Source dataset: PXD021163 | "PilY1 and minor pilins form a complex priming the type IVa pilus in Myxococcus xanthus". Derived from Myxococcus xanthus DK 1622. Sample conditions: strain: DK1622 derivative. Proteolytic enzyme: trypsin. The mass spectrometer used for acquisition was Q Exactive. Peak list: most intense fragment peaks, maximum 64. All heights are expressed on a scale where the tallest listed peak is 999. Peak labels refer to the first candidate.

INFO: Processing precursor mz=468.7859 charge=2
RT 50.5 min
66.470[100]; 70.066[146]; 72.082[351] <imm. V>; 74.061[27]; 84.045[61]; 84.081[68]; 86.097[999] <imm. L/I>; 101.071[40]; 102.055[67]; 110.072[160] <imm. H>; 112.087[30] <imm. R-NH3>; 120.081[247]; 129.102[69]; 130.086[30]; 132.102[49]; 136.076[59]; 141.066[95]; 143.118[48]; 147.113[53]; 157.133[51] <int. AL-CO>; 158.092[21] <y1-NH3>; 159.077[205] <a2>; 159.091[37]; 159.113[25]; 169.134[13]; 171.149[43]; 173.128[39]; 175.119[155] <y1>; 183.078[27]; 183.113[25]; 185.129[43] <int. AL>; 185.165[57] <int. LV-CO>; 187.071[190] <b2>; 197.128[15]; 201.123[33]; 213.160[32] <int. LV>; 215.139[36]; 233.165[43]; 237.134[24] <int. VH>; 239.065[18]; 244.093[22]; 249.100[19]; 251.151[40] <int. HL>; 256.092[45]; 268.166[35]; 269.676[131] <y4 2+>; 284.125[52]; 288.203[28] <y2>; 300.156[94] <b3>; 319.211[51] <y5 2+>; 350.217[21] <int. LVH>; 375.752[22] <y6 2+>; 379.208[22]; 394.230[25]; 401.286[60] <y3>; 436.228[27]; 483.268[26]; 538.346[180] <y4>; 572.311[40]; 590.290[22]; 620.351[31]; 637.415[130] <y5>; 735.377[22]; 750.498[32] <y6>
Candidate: DALVHLLR
Chance of being right: 0.99
Alternative assignments: none in contention
Molecular formula: C42H73N13O11
Theoretical neutral mass: 935.5553 Da
Matched intensity: 62%
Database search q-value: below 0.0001
Observed mass: 935.557 Da
Residues the ladder does not order: D1-A2